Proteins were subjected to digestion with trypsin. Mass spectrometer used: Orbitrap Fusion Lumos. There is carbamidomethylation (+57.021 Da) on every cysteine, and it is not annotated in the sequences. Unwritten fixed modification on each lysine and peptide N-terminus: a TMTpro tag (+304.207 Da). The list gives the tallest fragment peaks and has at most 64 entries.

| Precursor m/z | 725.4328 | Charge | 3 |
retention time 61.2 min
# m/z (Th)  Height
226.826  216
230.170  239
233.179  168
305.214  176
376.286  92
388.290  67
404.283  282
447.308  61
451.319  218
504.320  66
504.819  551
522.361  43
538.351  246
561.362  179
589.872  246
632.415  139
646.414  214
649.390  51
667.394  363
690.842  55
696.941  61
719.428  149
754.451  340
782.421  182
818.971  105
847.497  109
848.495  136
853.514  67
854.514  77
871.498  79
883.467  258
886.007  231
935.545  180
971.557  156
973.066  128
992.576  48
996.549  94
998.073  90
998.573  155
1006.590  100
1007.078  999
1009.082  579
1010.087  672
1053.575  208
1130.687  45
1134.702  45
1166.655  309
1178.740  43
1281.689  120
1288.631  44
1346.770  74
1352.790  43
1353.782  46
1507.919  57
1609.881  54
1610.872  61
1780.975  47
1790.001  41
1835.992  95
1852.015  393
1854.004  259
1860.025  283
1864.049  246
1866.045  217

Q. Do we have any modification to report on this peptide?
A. No modification to report.

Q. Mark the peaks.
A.
305.214 tag ion
376.286 a1
404.283 b1
447.308 b3++
451.319 y1
504.819 b4++
538.351 y2
561.362 b5++
589.872 b6++
646.414 b7++
667.394 y3
696.941 b8++
719.428 precursor-H2O+++
754.451 b9++
782.421 y4
818.971 b10++
848.495 y10-H2O++
883.467 y5
886.007 y11++
996.549 y6
1053.575 y7
1166.655 y8
1178.740 b6
1281.689 y9

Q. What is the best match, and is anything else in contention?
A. {"VGKDLGLTDESK": "99%"}

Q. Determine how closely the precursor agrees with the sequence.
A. Compared with the calculated m/z (725.4331), the error amounts to -0.5 ppm.

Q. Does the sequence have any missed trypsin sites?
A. The missed-cleavage count is 1, with no cut after K3.

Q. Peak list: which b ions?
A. b1, b3, b4, b5, b6, b7, b8, b9 and b10.

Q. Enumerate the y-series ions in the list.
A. y1, y2, y3, y4, y5, y6, y7, y8, y9 and y11.